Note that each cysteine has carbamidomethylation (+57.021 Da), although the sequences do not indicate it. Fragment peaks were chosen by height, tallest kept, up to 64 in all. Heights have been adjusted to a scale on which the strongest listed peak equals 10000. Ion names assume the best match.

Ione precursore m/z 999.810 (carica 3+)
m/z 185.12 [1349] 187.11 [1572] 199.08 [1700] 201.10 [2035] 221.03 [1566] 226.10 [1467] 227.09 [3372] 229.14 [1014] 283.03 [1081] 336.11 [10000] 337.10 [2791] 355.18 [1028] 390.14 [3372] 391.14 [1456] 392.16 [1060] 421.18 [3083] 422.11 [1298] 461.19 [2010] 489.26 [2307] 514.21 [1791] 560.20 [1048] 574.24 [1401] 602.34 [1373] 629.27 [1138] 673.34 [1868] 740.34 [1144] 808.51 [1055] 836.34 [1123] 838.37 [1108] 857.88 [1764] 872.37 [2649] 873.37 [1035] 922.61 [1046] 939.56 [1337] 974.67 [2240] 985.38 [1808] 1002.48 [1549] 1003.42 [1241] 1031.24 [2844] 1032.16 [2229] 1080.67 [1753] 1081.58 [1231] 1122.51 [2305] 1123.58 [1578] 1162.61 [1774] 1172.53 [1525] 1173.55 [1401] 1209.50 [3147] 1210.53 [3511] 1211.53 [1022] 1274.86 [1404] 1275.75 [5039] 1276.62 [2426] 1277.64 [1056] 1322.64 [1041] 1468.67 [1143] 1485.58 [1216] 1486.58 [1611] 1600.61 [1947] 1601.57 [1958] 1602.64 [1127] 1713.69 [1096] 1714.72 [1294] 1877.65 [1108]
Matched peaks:
185.12 y1 +R(+10.01)
514.21 y4 +NNT
629.27 y5 +D
872.37 y7 +NE
985.38 y8 +L
1122.51 y9 +H
1209.50 y10 +S
1322.64 y11 +L
1485.58 y12 +Y
1600.61 y13 +D
1713.69 y14 +I
857.88 y14++
974.67 y16++ +AY
1031.24 y17++ +L
1080.67 y18++ +V
221.03 b2 +YG
336.11 b3 +D
740.34 y6-H2O
1468.67 y12-NH3
421.18 a4
838.37 b7 or b14++
873.37 y7 M+1
1123.58 y9 M+1
1601.57 y13 M+1
1714.72 y14 M+1
Sequence: YGDIPEYVLAYIDYLSHLNEDNNTR(+10.01), probability 0.98
Chemical formula: C128[13C]6H195N29[15N]4O45
Bond coverage: 16 of 24
Protein: Cleavage stimulation factor subunit 3 (CSTF3, Q12996)
Location: 440-464
Precursor neutral mass: 2996.408 Da

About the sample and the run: The origin of the sample is Homo sapiens. Acquisition was done on Orbitrap Fusion. Expect fragment mass errors of up to 0.5 m/z.